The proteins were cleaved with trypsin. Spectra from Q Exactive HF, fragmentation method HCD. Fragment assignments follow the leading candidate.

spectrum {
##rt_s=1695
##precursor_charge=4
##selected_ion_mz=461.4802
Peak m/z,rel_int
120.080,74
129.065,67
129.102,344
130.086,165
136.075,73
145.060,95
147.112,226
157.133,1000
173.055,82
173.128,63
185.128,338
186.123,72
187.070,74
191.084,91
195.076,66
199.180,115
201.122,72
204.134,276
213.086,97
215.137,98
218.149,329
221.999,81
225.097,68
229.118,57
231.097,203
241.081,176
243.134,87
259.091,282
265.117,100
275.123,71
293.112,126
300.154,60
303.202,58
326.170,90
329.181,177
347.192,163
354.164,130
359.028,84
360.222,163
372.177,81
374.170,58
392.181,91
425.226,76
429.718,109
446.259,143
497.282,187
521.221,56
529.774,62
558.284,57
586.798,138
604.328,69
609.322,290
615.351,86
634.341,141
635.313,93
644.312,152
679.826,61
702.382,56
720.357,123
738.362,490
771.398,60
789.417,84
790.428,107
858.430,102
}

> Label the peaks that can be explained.
129.102: y1-H2O
130.086: y1-NH3
147.112: y1
186.123: y2-H2O
204.134: y2
231.097: a2
241.081: b2-H2O
259.091: b2
300.154: int LAN[Deamidated]
303.202: y3
354.164: b3-H2O
360.222: y4
372.177: b3
429.718: y8++
497.282: y5
529.774: y10++
558.284: y11++
586.798: y12++
634.341: y6
644.312: y13++
679.826: y14++
771.398: y7
858.430: y8

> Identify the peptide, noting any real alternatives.
1) EEILAN[Deamidated]GGSLSHHHGVGK | 99%

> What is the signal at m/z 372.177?
The ion observed at m/z 372.177 is b3. It represents the first 3 residues (EEI), charge 1+.

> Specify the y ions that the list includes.
y1, y2, y3, y4, y5, y6, y7, y8, y10, y11, y12, y13 and y14.

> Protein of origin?
Alkyldihydroxyacetonephosphate synthase, peroxisomal (Agps, Q8C0I1), residues 591 to 608.